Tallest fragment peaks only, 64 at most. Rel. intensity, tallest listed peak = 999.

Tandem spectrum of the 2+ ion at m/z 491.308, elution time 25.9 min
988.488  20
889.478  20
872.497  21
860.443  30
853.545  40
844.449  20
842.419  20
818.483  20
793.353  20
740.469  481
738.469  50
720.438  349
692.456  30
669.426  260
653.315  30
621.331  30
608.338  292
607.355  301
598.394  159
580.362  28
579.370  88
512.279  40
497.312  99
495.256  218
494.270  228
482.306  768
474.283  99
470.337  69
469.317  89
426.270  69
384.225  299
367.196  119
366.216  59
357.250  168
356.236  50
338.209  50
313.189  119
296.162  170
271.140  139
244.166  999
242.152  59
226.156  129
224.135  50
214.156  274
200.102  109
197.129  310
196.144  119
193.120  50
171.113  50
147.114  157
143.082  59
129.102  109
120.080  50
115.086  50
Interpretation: QLAAQLIPK
ID confidence: 99%
Theoretical neutral mass: 980.6019 Da
Protein match: Apoptosis inhibitor 5-like protein API5 (LOC101499090, A0A1S2YIT0)
Position in protein: 49-57
Neutral mass: 980.601 Da
Residues the ladder does not order: none
Explained peaks:
AA-CO internal: 115.086
y1-H2O: 129.102
AA internal: 143.082
y1: 147.114
AQ internal: 200.102
a2: 214.156
y2-H2O: 226.156
b2: 242.152
y2: 244.166
AAQ internal: 271.140
b3-NH3: 296.162
b3: 313.189
y3: 357.250
b4-H2O: 366.216
b4-NH3: 367.196
b4: 384.225
AQLI internal: 426.270
y4: 470.337
parent-H2O++: 482.306
b5-H2O: 494.270
b5-NH3: 495.256
b5: 512.279
y5: 598.394
b6-H2O: 607.355
b6-NH3: 608.338
y6: 669.426
b7-H2O: 720.438
y7: 740.469
b8-NH3: 818.483
y8: 853.545

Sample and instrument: Sample source (organism): Cicer arietinum. Digestion protease: trypsin. Instrument for these spectra: TripleTOF 6600.